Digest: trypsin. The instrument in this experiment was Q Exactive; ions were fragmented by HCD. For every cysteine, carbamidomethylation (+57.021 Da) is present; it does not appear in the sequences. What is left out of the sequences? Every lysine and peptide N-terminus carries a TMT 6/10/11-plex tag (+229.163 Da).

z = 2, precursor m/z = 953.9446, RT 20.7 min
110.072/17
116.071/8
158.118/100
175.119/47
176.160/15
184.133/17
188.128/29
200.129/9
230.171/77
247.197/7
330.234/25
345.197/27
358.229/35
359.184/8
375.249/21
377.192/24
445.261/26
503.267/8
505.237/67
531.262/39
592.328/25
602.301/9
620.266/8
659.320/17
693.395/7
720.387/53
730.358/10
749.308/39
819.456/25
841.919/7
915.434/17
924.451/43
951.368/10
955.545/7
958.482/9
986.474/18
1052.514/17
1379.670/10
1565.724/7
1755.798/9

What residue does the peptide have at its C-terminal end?
R, arginine.

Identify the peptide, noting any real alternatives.
- QSFQVHSDEDNSER - near certain

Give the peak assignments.
tag ion at 230.171 | y4 at 505.237 | b4 at 720.387 | y1 at 175.119 | y6 at 749.308 | b1 at 358.229 | b2 at 445.261 | b5 at 819.456 | b3 at 592.328 | a1 at 330.234 | Imm-H at 110.072 | y8 at 951.368 | y5 at 620.266

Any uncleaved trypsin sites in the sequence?
Missed sites: 0.

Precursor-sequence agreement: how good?
A theoretical m/z of 953.9401 puts the error at +4.7 ppm.